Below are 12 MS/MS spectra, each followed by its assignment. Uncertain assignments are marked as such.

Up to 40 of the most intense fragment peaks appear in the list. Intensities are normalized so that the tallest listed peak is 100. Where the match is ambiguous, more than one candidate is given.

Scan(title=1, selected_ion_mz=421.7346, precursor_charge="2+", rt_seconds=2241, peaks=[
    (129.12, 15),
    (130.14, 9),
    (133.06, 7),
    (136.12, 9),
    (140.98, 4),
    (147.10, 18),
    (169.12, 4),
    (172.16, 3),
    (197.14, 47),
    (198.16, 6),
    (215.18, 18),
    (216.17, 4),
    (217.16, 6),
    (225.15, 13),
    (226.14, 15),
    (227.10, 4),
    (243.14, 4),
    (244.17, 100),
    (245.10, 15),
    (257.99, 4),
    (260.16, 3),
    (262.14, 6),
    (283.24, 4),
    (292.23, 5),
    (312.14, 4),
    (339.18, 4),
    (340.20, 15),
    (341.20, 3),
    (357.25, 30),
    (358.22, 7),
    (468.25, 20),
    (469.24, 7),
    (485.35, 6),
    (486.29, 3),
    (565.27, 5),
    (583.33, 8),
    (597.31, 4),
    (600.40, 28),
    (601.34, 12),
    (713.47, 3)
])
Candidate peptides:
1. ELDQLPK (prob. 90%)
PTMs: none
Residues whose order the peaks leave open: none
Fragment ions:
129.12 y1-H2O
147.10 y1
215.18 a2
225.15 b2-H2O
226.14 y2-H2O
243.14 b2
244.17 y2
339.18 y3-H2O
340.20 b3-H2O or y3-NH3
357.25 y3
358.22 b3
468.25 b4-H2O
485.35 y4
486.29 b4
583.33 y5-NH3
600.40 y5
601.34 y5 M+1
713.47 y6

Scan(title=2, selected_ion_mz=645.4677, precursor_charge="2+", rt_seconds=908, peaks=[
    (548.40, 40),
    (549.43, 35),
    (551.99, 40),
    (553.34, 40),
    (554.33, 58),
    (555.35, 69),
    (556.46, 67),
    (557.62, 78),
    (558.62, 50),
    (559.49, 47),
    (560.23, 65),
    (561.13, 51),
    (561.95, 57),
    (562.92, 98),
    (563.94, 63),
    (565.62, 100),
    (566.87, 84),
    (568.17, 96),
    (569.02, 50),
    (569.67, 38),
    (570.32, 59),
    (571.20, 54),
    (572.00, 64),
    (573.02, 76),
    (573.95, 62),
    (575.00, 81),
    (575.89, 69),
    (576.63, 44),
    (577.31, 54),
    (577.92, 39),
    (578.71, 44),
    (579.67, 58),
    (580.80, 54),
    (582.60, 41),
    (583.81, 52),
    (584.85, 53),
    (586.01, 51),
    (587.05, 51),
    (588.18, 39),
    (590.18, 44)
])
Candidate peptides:
1. LLLLLLLLPLR (prob. 60%)
Fragment ions: none

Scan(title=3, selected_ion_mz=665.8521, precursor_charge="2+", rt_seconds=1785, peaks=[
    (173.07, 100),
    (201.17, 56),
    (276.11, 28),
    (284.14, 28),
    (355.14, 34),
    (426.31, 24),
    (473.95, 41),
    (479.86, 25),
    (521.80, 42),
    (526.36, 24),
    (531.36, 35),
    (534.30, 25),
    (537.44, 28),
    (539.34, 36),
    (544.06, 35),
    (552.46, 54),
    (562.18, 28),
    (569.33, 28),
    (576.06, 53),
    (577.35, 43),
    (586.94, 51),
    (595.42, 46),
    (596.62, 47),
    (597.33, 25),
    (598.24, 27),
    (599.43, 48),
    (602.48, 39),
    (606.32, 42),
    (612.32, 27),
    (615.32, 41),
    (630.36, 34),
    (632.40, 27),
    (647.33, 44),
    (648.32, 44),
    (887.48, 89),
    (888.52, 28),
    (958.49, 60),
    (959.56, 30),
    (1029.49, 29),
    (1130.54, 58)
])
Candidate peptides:
1. TVTAAGAENIQQK (prob. 95%)
PTMs: none
Protein match: Sister chromatid cohesion protein PDS5 homolog A (PDS5A, Q29RF7)
Position in protein: 1240-1252
Residues whose order the peaks leave open: G6-E8, N9-K13
Fragment ions:
173.07 a2
201.17 b2
284.14 b3-H2O
355.14 b4-H2O
426.31 b5-H2O
479.86 y9++
612.32 y5-H2O
615.32 y12++
630.36 y5
887.48 y8
888.52 y8 M+1
958.49 y9
959.56 y9 M+1
1029.49 y10
1130.54 y11

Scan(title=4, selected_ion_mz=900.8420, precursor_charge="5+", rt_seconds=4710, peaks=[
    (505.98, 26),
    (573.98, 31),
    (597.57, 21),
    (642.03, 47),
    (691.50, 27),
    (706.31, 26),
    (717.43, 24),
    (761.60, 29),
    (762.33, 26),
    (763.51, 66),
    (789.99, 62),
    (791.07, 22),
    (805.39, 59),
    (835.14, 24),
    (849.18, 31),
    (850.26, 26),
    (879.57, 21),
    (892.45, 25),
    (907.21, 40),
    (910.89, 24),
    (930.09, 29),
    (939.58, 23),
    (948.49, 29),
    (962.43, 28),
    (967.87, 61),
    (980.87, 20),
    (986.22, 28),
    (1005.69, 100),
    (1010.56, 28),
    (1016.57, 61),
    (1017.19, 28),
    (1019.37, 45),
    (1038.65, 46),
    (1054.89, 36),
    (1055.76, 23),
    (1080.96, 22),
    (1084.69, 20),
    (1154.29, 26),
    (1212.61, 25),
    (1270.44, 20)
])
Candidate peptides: unidentified

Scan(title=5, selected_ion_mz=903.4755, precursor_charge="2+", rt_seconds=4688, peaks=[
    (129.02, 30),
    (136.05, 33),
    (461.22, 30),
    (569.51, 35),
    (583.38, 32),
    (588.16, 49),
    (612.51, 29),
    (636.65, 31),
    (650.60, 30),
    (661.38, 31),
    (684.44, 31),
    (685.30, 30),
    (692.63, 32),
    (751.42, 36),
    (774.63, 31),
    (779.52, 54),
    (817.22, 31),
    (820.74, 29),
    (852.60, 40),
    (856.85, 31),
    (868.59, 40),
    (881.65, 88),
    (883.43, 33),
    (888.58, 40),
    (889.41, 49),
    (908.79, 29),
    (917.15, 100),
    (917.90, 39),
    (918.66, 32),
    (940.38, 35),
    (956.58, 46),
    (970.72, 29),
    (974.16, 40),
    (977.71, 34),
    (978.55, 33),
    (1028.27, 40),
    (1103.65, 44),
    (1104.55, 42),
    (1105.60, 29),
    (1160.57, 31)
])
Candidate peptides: unknown

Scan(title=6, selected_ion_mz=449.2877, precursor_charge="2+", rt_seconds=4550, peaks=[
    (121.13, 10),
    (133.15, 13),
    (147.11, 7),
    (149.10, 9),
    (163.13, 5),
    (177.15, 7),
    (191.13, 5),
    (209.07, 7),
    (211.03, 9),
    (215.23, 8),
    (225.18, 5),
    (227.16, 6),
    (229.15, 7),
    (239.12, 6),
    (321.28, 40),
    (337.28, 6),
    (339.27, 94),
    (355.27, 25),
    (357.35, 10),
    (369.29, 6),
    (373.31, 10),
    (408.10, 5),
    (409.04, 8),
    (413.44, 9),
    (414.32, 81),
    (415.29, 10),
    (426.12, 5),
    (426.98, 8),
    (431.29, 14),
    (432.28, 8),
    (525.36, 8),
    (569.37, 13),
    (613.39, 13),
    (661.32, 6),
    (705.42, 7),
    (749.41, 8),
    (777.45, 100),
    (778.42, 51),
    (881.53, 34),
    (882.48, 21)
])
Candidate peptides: unassigned

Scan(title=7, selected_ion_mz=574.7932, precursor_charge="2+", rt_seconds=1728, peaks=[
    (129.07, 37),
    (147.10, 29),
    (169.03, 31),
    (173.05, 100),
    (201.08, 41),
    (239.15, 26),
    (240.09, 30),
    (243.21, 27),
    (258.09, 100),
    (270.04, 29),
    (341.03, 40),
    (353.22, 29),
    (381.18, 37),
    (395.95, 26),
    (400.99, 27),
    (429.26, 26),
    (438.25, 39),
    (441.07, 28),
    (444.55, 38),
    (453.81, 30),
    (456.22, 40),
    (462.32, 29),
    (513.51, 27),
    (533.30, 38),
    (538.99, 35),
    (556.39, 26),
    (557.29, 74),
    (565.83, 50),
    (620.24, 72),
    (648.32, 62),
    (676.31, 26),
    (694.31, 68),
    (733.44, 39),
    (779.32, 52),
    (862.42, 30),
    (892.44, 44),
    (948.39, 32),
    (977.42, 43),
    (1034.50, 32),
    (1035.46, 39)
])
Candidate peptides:
1. LSSQISAGEEK (prob. 99%)
PTMs: none
Protein match: Protein LYRIC (MTDH, Q86UE4)
Position in protein: 293-303
Residues whose order the peaks leave open: S3-Q4, G8-E10
Fragment ions:
129.07 y1-H2O
147.10 y1
173.05 a2
201.08 b2
270.04 b3-H2O
462.32 y4
533.30 y5
565.83 parent-H2O++
620.24 y6
733.44 y7
948.39 y9
1035.46 y10

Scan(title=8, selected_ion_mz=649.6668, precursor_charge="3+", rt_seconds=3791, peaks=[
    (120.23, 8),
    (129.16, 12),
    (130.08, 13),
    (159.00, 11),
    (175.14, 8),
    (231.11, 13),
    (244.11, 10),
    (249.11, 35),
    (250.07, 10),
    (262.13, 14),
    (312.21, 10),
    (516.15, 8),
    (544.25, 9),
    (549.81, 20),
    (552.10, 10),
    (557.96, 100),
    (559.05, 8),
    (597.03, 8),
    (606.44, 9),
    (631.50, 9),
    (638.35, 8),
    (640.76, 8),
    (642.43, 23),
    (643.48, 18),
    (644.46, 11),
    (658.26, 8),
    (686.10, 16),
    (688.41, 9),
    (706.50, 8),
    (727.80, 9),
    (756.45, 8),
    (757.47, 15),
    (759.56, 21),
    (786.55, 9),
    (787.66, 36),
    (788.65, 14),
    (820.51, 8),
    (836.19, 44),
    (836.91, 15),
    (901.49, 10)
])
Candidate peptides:
1. EFPGFLENQKDPLAVDK (prob. 90%)
PTMs: none
Protein match: Protein S100-A10 (S100A10, P60903)
Position in protein: 38-54
Residues whose order the peaks leave open: E1-F2, G4-E7, N8-K10, P12-V15, D16-K17
Fragment ions:
120.23 imm(F)
129.16 y1-H2O
130.08 y1-NH3
244.11 y2-H2O
249.11 a2
262.13 y2
557.96 y15+++
642.43 y6
757.47 y7
787.66 y14++
820.51 b7
836.19 y15++

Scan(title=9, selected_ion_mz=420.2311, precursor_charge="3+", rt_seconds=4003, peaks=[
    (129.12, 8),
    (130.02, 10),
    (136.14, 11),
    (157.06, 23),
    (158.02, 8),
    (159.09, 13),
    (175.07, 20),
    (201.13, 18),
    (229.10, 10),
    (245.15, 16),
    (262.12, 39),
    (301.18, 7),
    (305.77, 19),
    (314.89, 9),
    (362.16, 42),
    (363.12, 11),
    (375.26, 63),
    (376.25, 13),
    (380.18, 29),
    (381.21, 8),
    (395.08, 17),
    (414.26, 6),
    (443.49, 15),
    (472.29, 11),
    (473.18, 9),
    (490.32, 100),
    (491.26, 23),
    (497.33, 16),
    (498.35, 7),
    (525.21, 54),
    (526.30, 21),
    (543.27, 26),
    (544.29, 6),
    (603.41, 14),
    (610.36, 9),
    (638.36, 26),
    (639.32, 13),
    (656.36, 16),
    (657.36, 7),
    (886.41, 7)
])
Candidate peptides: not identified

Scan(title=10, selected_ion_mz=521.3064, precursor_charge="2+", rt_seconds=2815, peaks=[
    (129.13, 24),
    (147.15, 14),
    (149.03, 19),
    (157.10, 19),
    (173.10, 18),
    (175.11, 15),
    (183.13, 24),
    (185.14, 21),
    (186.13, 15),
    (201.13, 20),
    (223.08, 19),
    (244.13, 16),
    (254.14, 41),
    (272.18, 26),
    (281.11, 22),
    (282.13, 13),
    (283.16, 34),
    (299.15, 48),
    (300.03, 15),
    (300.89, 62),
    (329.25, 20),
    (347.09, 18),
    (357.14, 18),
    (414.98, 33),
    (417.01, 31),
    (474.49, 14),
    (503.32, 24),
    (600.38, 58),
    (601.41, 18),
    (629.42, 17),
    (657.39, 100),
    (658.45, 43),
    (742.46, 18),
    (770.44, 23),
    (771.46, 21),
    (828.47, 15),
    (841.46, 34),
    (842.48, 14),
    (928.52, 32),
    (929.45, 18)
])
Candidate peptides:
1. ALAVSGGTLPR (prob. 35%)
2. NALLGVTGAPK picked at isotope +1 (prob. 20%)
More than one peptide fits the precursor and some of the fragments.
Fragment ions, assuming the first:
157.10 a2 or y1-H2O
175.11 y1
185.14 b2
254.14 y2-H2O
272.18 y2
300.89 y6++
600.38 y6
601.41 y6 M+1
629.42 a8
657.39 b8
658.45 b8 M+1
742.46 a9
770.44 b9

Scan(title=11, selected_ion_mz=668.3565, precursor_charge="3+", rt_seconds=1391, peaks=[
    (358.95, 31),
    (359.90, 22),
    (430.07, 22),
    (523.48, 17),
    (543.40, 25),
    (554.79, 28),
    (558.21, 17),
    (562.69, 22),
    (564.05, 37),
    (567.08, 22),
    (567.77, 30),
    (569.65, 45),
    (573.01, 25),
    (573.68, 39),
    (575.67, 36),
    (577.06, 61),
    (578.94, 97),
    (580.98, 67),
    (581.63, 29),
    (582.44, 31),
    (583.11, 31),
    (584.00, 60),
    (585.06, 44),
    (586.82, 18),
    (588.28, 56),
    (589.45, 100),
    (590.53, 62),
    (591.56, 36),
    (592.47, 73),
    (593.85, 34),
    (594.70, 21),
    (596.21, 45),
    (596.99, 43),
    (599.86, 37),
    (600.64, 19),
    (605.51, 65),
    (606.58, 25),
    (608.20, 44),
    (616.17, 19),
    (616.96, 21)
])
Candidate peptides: not identified

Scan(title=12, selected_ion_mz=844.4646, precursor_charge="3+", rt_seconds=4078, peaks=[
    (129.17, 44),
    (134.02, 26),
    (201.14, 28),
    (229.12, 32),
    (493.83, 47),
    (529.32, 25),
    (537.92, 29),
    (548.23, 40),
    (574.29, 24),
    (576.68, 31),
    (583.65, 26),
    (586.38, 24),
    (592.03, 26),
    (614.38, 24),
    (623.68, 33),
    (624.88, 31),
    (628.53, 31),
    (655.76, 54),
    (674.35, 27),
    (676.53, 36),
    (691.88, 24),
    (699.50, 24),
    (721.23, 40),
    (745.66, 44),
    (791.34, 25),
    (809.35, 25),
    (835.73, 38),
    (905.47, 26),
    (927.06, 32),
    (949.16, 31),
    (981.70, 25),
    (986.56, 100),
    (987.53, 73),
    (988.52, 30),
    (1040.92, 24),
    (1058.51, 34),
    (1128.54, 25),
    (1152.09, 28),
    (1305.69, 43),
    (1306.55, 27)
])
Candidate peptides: unidentified

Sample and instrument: The sample comes from Homo sapiens. Protease used: trypsin. Fragment spectra were generated by HCD and measured on Orbitrap Fusion. Low-resolution MS/MS; allow 0.5 m/z on fragment masses.